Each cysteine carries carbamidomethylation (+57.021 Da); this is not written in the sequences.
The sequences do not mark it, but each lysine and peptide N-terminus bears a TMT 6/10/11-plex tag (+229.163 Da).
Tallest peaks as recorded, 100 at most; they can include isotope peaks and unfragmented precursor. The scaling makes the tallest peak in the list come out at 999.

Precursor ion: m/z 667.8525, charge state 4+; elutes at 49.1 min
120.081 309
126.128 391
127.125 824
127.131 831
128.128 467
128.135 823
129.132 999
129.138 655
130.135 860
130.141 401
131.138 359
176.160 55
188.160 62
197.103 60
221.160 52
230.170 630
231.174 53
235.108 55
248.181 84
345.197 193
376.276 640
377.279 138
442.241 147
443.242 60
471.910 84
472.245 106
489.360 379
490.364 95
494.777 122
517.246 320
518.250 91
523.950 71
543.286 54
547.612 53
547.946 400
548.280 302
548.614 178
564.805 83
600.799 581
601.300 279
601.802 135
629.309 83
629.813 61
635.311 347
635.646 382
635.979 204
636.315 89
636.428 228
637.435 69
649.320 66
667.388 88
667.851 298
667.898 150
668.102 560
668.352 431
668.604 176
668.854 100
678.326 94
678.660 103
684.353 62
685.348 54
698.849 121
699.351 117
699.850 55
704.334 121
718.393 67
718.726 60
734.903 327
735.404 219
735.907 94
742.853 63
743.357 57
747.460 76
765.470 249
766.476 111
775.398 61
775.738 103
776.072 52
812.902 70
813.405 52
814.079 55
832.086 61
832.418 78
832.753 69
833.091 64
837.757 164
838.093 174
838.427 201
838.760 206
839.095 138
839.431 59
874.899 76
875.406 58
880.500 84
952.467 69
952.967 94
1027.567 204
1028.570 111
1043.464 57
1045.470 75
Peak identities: 376.276 (y1 +K); 489.360 (y2 +L); 636.428 (y3 +F); 765.470 (y4 +E); 880.500 (y5 +D); 1027.567 (y6 +F); 734.903 (y10^2); 775.398 (y16^3); 345.197 (b1 +D); 517.246 (b3 +GD); 494.777 (b5^2 +KN); 543.286 (b6^2 +N[-17.0265]); 600.799 (b7^2 +D); 629.309 (b8^2 +G); 471.910 (b9^3 +R); 547.946 (b11^3 +ID); 952.467 (b13^2 +FD); 635.311 (b13^3); 678.326 (b14^3 +E); 747.460 (y4-H2O); 698.849 (b9-NH3^2); 812.902 (b11-NH3^2); 667.851 (parent^4); 442.241 (internal DGRI); 684.353 (internal DKNN[-17.0265]); 120.081 (imm(F)); 230.170 (cleaved tag); 126.128 (tag reporter); 127.125 (tag reporter); 127.131 (tag reporter); 128.128 (tag reporter); 128.135 (tag reporter); 129.132 (tag reporter); 129.138 (tag reporter); 130.135 (tag reporter); 130.141 (tag reporter); 131.138 (tag reporter); 231.174 (cleaved tag iso1); 377.279 (y1 iso1); 443.242 (internal DGRI iso1); 472.245 (b9^3 iso1); 490.364 (y2 iso1); 518.250 (b3 iso1); 548.280 (b11^3 iso1); 548.614 (b11^3 iso2); 601.300 (b7^2 iso1); 601.802 (b7^2 iso2); 629.813 (b8^2 iso1); 635.646 (b13^3 iso1); 635.979 (b13^3 iso2); 636.315 (b13^3 iso3); 637.435 (y3 iso1); 668.102 (parent^4 iso1); 668.352 (parent^4 iso2); 668.604 (parent^4 iso3); 678.660 (b14^3 iso1); 699.351 (b9-NH3^2 iso1); 699.850 (b9-NH3^2 iso2); 735.404 (y10^2 iso1); 735.907 (y10^2 iso2); 766.476 (y4 iso1); 775.738 (y16^3 iso1); 776.072 (y16^3 iso2); 813.405 (b11-NH3^2 iso1); 952.967 (b13^2 iso1); 1028.570 (y6 iso1)
Proposed sequence: DGDKNN[-17.0265]DGRIDFDEFLK (likely)

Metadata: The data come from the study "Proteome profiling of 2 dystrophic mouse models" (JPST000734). The sample was prepared from Mus musculus. Sample details: strain: C57BL/6 background; material: tibialis anterior muscle; health: mixed: healthy and Duchenne muscular dystrophy models; time: 16 weeks of age; multiplexed genotypes: wild type, mdx, mdx52 (3 mice each); fraction: IEF fraction 26. Proteolysis: trypsin. Instrument: Q Exactive; fragmentation: HCD.